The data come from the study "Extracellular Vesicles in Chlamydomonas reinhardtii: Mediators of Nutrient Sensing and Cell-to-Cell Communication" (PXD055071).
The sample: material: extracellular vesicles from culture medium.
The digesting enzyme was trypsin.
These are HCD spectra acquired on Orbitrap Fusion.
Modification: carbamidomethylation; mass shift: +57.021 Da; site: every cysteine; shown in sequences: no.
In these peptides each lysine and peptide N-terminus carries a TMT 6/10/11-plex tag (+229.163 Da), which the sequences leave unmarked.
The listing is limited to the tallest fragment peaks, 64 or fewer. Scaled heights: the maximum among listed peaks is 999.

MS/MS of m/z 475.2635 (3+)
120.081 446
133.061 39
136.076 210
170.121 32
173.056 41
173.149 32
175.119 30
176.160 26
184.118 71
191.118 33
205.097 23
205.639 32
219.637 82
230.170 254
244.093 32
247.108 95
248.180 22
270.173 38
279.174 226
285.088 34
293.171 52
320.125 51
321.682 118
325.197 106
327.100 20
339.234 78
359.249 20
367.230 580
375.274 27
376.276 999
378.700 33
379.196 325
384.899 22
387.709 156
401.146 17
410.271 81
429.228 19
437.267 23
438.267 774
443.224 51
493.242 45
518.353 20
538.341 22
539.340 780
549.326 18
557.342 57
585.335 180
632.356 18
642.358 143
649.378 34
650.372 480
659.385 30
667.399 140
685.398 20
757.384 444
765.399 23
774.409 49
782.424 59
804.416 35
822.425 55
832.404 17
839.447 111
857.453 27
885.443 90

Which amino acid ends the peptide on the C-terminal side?
K = lysine.

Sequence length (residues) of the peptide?
Number of residues: 8.

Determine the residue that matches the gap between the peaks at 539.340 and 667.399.
A difference of 128.059 is observed; it matches glutamine (Q), residue mass 128.059.

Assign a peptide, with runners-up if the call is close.
HAFGDQYK
Reliability: 99%

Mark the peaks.
F immonium at 120.081 | Y immonium at 136.076 | internal GD at 173.056 | b1++ at 184.118 | internal FG at 205.097 | b2++ at 219.637 | cleaved tag at 230.170 | internal DQ at 244.093 | y2++ at 270.173 | b3++ at 293.171 | internal FGD at 320.125 | b4++ at 321.682 | a1 at 339.234 | y1-NH3 at 359.249 | b1 at 367.230 | y1 at 376.276 | b5++ at 379.196 | a2 at 410.271 | b2 at 438.267 | b6++ at 443.224 | y2 at 539.340 | a3 at 557.342 | b3 at 585.335 | b4 at 642.358 | y3-NH3 at 650.372 | y3 at 667.399 | b5 at 757.384 | y4-NH3 at 765.399 | y4 at 782.424 | y5-NH3 at 822.425 | y5 at 839.447 | a6 at 857.453 | b6 at 885.443

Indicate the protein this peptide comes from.
Isocitrate dehydrogenase [NADP] (CHLRE_04g214500v5, A0A2K3DTT8), residues 164 to 171.

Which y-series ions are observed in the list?
y1, y2, y3, y4 and y5.